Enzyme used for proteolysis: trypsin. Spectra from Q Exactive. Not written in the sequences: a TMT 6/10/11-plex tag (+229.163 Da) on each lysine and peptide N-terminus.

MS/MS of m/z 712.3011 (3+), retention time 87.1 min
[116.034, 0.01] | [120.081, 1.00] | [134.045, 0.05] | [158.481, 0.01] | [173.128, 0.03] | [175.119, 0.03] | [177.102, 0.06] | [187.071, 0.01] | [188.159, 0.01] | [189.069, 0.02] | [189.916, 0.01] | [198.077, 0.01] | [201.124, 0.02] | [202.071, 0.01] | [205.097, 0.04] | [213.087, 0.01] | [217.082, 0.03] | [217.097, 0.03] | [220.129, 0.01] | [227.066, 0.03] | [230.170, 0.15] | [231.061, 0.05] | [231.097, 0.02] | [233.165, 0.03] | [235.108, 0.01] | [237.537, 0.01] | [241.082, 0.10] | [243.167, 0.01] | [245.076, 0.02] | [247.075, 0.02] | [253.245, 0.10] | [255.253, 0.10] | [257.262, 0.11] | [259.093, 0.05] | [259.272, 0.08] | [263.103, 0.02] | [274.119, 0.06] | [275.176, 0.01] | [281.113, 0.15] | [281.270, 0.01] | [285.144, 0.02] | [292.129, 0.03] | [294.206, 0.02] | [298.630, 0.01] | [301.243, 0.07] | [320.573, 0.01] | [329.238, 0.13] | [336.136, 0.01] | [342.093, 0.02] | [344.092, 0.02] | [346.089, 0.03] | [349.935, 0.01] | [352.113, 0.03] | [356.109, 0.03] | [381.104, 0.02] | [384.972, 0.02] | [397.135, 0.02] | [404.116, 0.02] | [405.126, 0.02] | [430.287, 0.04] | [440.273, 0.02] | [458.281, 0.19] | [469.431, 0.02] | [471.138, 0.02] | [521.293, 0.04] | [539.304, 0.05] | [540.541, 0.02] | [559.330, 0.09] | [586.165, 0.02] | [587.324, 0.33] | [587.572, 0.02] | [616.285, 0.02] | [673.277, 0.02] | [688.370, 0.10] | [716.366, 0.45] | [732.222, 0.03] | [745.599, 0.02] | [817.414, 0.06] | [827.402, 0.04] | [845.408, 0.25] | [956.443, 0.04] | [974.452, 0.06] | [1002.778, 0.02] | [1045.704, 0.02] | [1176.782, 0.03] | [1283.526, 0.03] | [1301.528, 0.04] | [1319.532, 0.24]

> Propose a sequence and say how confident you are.
1. VEEEEEDDDMGFSLFD | 99%

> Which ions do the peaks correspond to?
{"116.034": "y1-H2O", "120.081": "immonium F", "134.045": "y1", "173.128": "internal-SL-CO", "177.102": "internal-GF-CO", "189.069": "internal-MG", "201.124": "internal-SL", "205.097": "internal-GF", "217.082": "internal-ED-CO", "217.097": "internal-FS-H2O", "227.066": "internal-ED-H2O", "230.170": "cleaved tag", "231.061": "internal-DD", "231.097": "internal-EE-CO", "235.108": "internal-FS", "241.082": "internal-EE-H2O", "245.076": "internal-ED", "247.075": "internal-DM", "259.093": "internal-EE", "263.103": "y2-H2O", "274.119": "internal-GFS-H2O", "281.113": "y2", "292.129": "internal-GFS", "301.243": "a1", "329.238": "b1", "336.136": "internal-MGF", "346.089": "internal-DDD", "430.287": "a2", "440.273": "b2-H2O", "458.281": "b2", "559.330": "a3", "587.324": "b3", "688.370": "a4", "716.366": "b4", "817.414": "a5", "827.402": "b5-H2O", "845.408": "b5", "956.443": "b6-H2O", "974.452": "b6", "1301.528": "b9-H2O", "1319.532": "b9"}

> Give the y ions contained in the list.
y1 and y2.

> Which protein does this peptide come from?
60S acidic ribosomal protein P3 (KIW84_071542, A0A9D4ZW65, Pisum sativum), residues 239 to 254.

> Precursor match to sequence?
The theoretical m/z is 712.2998, which gives an error of +1.9 ppm.